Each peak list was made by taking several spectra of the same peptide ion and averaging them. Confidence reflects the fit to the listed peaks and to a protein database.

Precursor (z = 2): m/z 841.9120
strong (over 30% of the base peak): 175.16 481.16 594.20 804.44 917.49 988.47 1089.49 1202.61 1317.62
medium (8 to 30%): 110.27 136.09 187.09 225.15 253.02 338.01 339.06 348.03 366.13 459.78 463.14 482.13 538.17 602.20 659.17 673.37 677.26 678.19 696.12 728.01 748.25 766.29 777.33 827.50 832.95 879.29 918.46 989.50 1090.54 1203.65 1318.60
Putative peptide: (ac)-ADHDLTALMAAQLDR
Probability correct: 0.99
Formula: C70H115N21O25S
Matched intensity: 81%
Residues the ladder does not order: A1-D2, A10-D14
Matched peaks:
481.16,b4
1089.49,y10
988.47,y9
1317.62,y12
1202.61,y11
804.44,y7
175.16,y1
594.20,b5
917.49,y8
677.26,b6-H2O
1090.54,y10 isotope
338.01,a3
1318.60,y12 isotope
366.13,b3
832.95,precursor-H2O++
989.50,y9 isotope
728.01,y13++
673.37,y6
482.13,b4 isotope
463.14,b4-H2O
1203.65,y11 isotope
766.29,b7
879.29,b8
918.46,y8 isotope
748.25,b7-H2O
602.20,y5 or y11++
348.03,b3-H2O

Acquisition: Sample: Zea mays. Fragmentation was done with HCD. Fragments were measured at unit resolution, so match them within 0.5 m/z.